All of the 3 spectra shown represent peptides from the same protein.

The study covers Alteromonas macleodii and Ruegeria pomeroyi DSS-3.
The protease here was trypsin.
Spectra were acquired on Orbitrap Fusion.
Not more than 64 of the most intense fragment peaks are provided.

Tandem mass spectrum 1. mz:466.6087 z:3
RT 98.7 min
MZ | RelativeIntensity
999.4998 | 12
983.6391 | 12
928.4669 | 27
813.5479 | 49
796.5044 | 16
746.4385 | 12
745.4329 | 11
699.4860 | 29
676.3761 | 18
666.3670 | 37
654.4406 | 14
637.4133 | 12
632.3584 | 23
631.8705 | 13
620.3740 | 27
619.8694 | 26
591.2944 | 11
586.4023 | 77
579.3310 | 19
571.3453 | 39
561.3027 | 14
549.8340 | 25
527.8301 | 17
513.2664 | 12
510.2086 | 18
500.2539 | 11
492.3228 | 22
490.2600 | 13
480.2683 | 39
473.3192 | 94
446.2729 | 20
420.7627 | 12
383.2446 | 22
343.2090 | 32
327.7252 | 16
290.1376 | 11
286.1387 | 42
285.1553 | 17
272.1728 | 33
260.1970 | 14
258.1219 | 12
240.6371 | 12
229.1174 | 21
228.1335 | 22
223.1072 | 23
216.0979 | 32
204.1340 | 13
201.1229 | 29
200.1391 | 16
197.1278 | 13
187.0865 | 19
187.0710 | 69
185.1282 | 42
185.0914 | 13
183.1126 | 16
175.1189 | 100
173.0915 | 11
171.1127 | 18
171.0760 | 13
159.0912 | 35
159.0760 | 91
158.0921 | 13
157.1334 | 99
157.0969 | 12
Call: GELDGLNLIGLKR
ID confidence: 0.99
Runners-up: none found
Peak identities:
175.1189	y1
473.3192	y4
159.0760	a2
586.4023	y5
187.0710	b2
286.1387	LDG internal
699.4860	y6
549.8340	y10^2
492.3228	y9^2
285.1553	GLN internal
796.5044	y7-NH3
200.1391	y3-NH3^2
158.0921	y1-NH3
983.6391	y9

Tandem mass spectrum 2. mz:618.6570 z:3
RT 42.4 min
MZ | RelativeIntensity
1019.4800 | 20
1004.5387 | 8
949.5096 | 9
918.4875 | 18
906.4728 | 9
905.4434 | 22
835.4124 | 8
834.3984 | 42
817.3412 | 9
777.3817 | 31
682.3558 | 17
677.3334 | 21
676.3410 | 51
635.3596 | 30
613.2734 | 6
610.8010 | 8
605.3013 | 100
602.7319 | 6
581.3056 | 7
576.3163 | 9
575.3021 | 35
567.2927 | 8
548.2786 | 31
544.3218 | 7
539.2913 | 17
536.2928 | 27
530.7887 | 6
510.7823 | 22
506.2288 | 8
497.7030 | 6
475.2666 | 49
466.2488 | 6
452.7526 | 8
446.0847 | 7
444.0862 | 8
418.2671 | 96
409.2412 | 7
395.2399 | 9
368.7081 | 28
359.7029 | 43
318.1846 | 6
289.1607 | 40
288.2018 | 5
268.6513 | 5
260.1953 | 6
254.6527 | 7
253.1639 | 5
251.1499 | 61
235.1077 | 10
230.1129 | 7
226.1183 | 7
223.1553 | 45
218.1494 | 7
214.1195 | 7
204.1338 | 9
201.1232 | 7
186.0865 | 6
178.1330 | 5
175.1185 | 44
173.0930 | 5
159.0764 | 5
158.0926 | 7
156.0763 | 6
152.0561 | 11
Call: IREHVTVNAGTAGGGGTTR
ID confidence: 0.99
Runners-up: none found
Peak identities:
605.3013	y7
676.3410	y8
475.2666	b8^2
175.1185	y1
359.7029	b6-H2O^2
834.3984	y10
548.2786	y6
777.3817	y9
635.3596	b5
368.7081	b6^2
536.2928	b4
905.4434	y11
510.7823	b9^2
1019.4800	y12
539.2913	b10^2
682.3558	b14^2
949.5096	b8
230.1129	AGT internal
409.2412	b7-H2O^2
214.1195	VN internal
201.1232	VT internal
158.0926	y1-NH3
581.3056	b11-NH3^2
186.0865	NA internal
530.7887	b10-NH3^2
318.1846	b5^2
159.0764	GT internal
253.1639	b2-NH3
173.0930	TA internal
268.6513	b4^2

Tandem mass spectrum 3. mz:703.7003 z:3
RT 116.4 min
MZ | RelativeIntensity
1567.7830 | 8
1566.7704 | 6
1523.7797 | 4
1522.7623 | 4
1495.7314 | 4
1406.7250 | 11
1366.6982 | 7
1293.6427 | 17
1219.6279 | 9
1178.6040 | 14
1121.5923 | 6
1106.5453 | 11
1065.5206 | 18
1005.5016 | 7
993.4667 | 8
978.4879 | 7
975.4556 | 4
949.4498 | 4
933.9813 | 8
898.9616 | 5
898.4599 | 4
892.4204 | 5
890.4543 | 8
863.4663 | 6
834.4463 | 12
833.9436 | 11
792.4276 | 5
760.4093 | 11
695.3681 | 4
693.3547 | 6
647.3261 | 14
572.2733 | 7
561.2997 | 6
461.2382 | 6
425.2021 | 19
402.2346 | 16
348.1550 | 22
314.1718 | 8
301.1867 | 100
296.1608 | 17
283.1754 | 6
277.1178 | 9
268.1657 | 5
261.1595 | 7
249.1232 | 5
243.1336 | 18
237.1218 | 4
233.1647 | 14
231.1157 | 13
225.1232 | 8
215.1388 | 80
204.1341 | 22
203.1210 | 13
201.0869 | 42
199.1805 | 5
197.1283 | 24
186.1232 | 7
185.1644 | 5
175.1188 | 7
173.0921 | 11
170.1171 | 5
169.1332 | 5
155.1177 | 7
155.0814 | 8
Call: EIAEFILGDTDRSFLTPGK
ID confidence: 0.99
Runners-up: none found
Peak identities:
301.1867	y3
215.1388	a2
201.0869	AE internal
348.1550	AEF internal
204.1341	y2
425.2021	b4-H2O
243.1336	b2
296.1608	b3-H2O
1293.6427	y12
402.2346	y4
233.1647	FI-CO internal
647.3261	y12^2
834.4463	y15^2 13C
760.4093	y14^2
1406.7250	y13
833.9436	y15^2
173.0921	AE-CO internal
277.1178	EF internal
225.1232	b2-H2O
155.0814	PG internal
933.9813	y17^2
314.1718	b3
261.1595	FI internal
572.2733	b5-H2O
186.1232	y2-H2O
283.1754	y3-H2O
561.2997	y10^2
461.2382	IAEF internal
1121.5923	y10
249.1232	EF-CO internal
898.9616	y16^2 13C
898.4599	y16^2

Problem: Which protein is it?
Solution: Acyl-[acyl-carrier-protein]--UDP-N-acetylglucosamine O-acyltransferase (lpxA, Q5LSU3, Ruegeria pomeroyi).

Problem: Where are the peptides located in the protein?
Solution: IREHVTVNAGTAGGGGTTR (88-106), GELDGLNLIGLKR (188-200), EIAEFILGDTDRSFLTPGK (243-261).

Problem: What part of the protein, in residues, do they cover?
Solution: The covered part amounts to 51 of 261 residues (20%).